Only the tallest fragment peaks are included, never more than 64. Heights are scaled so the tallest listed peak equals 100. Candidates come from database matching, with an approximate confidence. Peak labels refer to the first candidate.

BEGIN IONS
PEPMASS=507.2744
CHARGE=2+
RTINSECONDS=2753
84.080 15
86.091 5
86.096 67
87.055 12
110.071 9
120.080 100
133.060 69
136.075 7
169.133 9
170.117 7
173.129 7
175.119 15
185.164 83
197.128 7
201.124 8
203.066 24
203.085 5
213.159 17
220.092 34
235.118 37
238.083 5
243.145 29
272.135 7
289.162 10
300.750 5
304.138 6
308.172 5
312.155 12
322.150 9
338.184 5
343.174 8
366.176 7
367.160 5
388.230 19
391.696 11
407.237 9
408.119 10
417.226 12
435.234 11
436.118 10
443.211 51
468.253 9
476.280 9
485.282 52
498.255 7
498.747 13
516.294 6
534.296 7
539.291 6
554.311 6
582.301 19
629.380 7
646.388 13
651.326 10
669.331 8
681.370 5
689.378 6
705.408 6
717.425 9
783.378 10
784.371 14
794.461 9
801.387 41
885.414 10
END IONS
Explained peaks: {"y1": 133.06, "y2": 220.09, "y3": 367.16, "y7": 801.39, "b2": 213.16, "b5": 534.30, "b7": 794.46, "y2-NH3": 203.07, "y7-H2O": 783.38, "b5-H2O": 516.29, "b6-H2O": 629.38, "a2": 185.16, "int(SL-CO)": 173.13, "int(SL)": 201.12, "int(PH)": 235.12, "int(PHS-H2O)": 304.14, "int(PHS)": 322.15, "int(HSL)": 338.18, "int(LPHS)": 435.23, "int(PHSLF)": 582.30, "int(PHSLFS)": 669.33, "imm. L/I": 86.10, "imm. N": 87.06, "imm. H": 110.07, "imm. F": 120.08}
Putative peptide: VLPHSLFSN
Assignment confidence: 0.99
Chemical formula: C47H72N12O13 | Precursor mass error: +0.1 ppm | Matched intensity: 57% | Bonds covered: 5 of 8 | Precursor neutral mass: 1012.534 Da

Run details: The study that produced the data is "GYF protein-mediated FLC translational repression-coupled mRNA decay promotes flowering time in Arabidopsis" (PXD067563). Sample origin: Arabidopsis thaliana. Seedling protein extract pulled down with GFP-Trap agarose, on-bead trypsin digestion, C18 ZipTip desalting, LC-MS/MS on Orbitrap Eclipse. The sample: material: seedlings; time: 1 week old; genotype: wild type; treatment: GFP-Trap pull-down; extract: GFP-Trap immunoprecipitate, on-bead digest. Protein cleavage by trypsin. Spectra were recorded on Orbitrap Eclipse using HCD fragmentation.